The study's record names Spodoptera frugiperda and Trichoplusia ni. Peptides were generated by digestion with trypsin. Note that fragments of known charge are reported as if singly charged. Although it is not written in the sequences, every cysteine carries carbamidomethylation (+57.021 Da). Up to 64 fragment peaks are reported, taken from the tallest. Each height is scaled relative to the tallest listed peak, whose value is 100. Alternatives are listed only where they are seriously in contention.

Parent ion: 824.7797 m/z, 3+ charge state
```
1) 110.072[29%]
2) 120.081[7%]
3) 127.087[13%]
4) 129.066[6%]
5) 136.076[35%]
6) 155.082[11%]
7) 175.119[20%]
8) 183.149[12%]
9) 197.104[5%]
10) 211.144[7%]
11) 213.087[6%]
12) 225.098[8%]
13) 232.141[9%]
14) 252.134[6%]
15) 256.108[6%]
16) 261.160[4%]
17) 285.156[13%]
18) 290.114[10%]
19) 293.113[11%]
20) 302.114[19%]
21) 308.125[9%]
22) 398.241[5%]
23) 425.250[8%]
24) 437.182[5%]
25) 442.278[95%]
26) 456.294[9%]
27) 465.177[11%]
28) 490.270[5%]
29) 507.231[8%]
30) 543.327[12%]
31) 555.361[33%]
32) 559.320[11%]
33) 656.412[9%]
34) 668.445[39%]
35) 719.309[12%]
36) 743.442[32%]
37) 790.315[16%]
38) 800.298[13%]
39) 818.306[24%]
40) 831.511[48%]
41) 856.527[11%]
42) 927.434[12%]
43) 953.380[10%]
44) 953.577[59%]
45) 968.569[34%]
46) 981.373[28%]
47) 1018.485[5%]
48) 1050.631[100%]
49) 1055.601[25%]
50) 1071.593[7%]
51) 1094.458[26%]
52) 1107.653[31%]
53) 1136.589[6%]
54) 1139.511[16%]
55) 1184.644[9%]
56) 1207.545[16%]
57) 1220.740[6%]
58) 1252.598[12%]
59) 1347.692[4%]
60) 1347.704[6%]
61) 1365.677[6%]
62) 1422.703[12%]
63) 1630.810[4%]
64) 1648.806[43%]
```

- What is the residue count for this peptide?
  Number of residues: 24.

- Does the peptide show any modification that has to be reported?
  No, nothing to report.

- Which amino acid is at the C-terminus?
  Arginine, symbol R.

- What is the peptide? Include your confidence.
    GSYLPTHGNPDLLGPPISLSPALR: secure

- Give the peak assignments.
  1050.631 [y10], 953.577 [y9], 136.076 [imm(Y)], 743.442 [y7], 1107.653 [y11], 110.072 [imm(H)], 175.119 [y1], 1139.511 [b11], 1422.703 [b14], 1252.598 [b12], 927.434 [b9], 543.327 [y5], 856.527 [y8], 290.114 [b3-H2O], 656.412 [y6], 456.294 [y4], 308.125 [b3], 507.231 [int. PTHGN], 1365.677 [b13], 1220.740 [y12], 252.134 [int. GPP]